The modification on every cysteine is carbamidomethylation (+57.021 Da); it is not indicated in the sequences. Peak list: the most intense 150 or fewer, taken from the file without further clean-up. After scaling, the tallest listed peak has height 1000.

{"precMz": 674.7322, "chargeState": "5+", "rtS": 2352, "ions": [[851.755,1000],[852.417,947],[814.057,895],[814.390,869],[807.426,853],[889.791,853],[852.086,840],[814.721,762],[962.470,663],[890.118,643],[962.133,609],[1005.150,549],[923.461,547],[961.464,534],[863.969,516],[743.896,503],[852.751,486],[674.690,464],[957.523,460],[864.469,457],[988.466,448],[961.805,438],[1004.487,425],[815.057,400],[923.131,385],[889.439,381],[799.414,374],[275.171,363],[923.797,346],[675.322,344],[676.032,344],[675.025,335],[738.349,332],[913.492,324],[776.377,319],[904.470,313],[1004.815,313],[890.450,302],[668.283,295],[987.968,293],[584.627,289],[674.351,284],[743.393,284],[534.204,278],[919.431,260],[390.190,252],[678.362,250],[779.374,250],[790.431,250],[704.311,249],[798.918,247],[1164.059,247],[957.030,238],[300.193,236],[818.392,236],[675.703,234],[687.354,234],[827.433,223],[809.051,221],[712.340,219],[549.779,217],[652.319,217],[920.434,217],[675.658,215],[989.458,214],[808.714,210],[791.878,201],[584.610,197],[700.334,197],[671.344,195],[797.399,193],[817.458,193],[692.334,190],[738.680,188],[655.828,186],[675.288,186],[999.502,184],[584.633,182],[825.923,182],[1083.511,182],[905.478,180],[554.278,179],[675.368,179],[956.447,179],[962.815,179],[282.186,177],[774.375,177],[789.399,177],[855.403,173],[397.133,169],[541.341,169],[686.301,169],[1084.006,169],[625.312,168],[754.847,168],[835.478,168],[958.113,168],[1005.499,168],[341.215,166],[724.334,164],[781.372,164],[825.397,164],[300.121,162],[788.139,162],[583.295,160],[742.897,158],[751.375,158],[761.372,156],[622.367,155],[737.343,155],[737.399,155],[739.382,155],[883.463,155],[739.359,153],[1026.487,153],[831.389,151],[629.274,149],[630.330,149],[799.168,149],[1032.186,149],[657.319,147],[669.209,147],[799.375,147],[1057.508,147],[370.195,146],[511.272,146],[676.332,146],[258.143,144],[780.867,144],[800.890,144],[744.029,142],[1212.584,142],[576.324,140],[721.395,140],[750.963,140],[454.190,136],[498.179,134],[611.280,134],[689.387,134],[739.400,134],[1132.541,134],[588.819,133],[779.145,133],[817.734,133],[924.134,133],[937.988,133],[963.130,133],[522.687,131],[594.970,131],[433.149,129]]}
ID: AVSTEDTIINLTHHSYFNLDGHNTSVLDQK
Conf.: 99%
Alternative assignments: -
Modified residues: none
Molecular formula: C146H225N41O51
Mass error: -0.8 ppm
Bond coverage: 17 of 29
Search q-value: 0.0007
Measured neutral mass: 3368.625 Da
Order not fixed by the main ion series: A1-S3, N10-L11, T12-H13, S15-D20, G21-H22, S25-V26, Q29-K30
Fragment ions:
y2: 275.171
y3: 390.190
y6: 689.387
y7: 790.431
y8: 904.470
y10 2+: 549.779
y16 2+: 919.431
y17 2+: 987.968
y19 3+: 738.349
y21 3+: 814.057
y22 3+: 851.755
y23 3+: 889.439
y24 3+: 923.131
y25 3+: 961.464
y26 3+: 1004.487
b3: 258.143
b7: 704.311
b26 3+: 956.447
y13-NH3 2+: 712.340
b7-H2O: 686.301
b8-H2O: 799.375
SVL internal: 300.193
IIN internal: 341.215
y19 3+ iso1: 738.680
y21 3+ iso1: 814.390
y21 3+ iso2: 814.721
y21 3+ iso3: 815.057
y22 3+ iso1: 852.086
y22 3+ iso2: 852.417
y22 3+ iso3: 852.751
y8 iso1: 905.478
y24 3+ iso1: 923.461
y24 3+ iso2: 923.797
y24 3+ iso3: 924.134
y25 3+ iso1: 961.805
y25 3+ iso2: 962.133
y25 3+ iso3: 962.470
y17 2+ iso1: 988.466
y26 3+ iso1: 1004.815
y26 3+ iso2: 1005.150

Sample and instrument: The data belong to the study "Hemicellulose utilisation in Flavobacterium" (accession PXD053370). The sample analysed here came from Flavobacterium sp. F52. Conditions of this sample: strain: DSM2064 (UW101); material: whole cells; medium: minimal A medium with xyloglucan. Cleavage enzyme: trypsin. The measurements were made on Orbitrap Fusion.